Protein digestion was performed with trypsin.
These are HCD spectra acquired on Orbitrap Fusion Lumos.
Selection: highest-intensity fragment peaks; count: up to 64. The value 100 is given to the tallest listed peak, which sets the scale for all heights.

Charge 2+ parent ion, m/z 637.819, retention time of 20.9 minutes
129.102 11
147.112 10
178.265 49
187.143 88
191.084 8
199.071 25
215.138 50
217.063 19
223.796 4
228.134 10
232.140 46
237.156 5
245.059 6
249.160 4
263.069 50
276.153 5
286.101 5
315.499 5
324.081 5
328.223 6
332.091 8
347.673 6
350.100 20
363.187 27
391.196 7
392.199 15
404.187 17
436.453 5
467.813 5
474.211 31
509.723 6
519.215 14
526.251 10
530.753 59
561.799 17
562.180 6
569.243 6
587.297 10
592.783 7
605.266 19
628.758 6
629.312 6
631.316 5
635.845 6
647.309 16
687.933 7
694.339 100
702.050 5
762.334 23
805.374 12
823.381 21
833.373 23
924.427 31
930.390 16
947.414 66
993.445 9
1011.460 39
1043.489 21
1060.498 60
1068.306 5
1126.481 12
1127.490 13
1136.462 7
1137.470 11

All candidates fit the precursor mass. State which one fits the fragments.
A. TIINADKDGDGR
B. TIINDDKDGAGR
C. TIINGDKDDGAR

Option A: TIINADKDGDGR. The matched b and y ions number 14 for A, 10 for B and 8 for C.

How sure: very strong, 99%
Labelled peaks:
232.140	y_2
404.187	y_4
519.215	y_5
647.309	y_6
762.334	y_7
833.373	y_8
947.414	y_9
474.211	y_9^2+
1060.498	y_10
530.753	y_10^2+
587.297	y_11^2+
215.138	b_2
328.223	b_3
1043.489	b_10
930.390	y_9-NH3
187.143	a_2
228.134	int IN